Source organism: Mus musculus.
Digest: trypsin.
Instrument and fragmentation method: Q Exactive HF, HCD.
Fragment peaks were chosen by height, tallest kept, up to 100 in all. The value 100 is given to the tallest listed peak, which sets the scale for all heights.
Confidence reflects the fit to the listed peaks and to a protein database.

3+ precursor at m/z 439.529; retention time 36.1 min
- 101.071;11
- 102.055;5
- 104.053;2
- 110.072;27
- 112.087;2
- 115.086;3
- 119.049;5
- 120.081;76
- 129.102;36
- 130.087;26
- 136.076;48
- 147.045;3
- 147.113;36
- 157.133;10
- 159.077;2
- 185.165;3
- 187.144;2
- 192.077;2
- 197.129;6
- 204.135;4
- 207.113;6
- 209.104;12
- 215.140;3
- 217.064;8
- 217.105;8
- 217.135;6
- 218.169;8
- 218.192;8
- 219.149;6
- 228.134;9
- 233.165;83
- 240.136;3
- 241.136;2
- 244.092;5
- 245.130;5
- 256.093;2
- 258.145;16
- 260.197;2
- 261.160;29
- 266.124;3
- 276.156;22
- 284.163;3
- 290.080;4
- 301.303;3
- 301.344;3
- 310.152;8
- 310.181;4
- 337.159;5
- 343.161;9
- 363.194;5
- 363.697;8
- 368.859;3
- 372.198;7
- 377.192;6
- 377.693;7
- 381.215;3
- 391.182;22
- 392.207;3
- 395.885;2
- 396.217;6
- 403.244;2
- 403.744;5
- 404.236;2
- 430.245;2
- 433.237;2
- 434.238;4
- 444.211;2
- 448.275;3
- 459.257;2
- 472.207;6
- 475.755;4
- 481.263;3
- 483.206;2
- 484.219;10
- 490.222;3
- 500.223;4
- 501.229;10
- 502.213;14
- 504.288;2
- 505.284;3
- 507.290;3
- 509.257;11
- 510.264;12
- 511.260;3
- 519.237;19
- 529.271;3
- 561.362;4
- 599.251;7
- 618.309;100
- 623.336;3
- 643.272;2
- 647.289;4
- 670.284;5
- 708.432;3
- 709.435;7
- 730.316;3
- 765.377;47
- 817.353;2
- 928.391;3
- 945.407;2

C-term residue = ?
That is lysine (K).

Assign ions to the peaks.
101.07 (Imm-Q), 110.07 (Imm-H), 120.08 (Imm-F), 129.10 (y1-H2O), 130.09 (y1-NH3), 136.08 (Imm-Y), 147.11 (y1), 207.11 (a2), 290.08 (internal-ADC), 310.18 (y2), 337.16 (internal-AHQ), 381.22 (y3), 483.21 (b4-NH3), 484.22 (y4), 500.22 (b4), 599.25 (y5), 647.29 (b5), 670.28 (y6), 817.35 (y7), 928.39 (y8-NH3), 945.41 (y8)

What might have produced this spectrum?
{"YAHQFADCAYK": "99%"}
Likely interfering peptide: NTRHPFLTSLK (3+, m/z 438.58): 260.20 (y2), 372.20 (b3), 448.28 (y4), 509.26 (b4), 561.36 (y5), 708.43 (y6)